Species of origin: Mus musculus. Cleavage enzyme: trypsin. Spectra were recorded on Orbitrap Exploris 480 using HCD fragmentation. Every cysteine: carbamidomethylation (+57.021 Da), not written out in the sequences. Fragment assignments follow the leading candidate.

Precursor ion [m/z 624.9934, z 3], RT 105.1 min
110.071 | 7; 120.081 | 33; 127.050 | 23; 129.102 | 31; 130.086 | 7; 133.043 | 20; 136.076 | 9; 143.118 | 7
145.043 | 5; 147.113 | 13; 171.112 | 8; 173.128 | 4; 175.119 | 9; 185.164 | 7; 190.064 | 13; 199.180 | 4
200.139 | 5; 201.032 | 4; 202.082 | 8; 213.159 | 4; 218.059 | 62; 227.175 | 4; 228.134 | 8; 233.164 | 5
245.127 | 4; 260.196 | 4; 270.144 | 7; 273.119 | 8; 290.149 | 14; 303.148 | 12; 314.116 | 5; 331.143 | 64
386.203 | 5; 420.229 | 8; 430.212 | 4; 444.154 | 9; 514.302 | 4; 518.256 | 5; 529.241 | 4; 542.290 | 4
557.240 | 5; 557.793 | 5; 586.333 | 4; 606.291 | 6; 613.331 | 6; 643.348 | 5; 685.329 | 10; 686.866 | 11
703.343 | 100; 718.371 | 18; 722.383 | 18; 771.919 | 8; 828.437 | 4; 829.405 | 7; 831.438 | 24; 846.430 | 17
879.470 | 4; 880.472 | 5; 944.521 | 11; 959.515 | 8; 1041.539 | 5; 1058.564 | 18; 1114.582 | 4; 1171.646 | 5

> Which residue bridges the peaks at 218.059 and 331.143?
Measured gap 113.084 versus residue mass 113.084: a match to leucine or isoleucine (L/I).

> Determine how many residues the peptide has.
A total of 17 residues.

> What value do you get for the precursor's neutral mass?
The m/z less the proton mass (1.00728), all multiplied by 3, is 1871.958 Da.

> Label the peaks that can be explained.
147.11 [y1], 260.20 [y2], 420.23 [y3], 606.29 [y5], 703.34 [y6], 831.44 [y7], 944.52 [y8], 1058.56 [y9], 1171.65 [y10], 586.33 [y10++], 643.35 [y11++], 686.87 [y12++], 722.38 [y13++], 771.92 [y14++], 218.06 [b2], 331.14 [b3], 430.21 [b4], 129.10 [y1-H2O], 130.09 [y1-NH3], 685.33 [y6-H2O], 1041.54 [y9-NH3], 718.37 [b14-H2O++], 133.04 [a1], 190.06 [a2], 303.15 [a3], 143.12 [internal GL-CO], 171.11 [internal GL], 185.16 [internal LV-CO], 200.14 [internal NL-CO], 202.08 [internal SN], 213.16 [internal LV], 228.13 [internal NL], 273.12 [internal ASN], 386.20 [internal ASNL], 444.15 [internal PGEC], 557.24 [internal PGECL]

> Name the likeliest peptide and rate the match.
1. CGLVASNLNLKPGECLK, probability 99%

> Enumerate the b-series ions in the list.
b2, b3 and b4.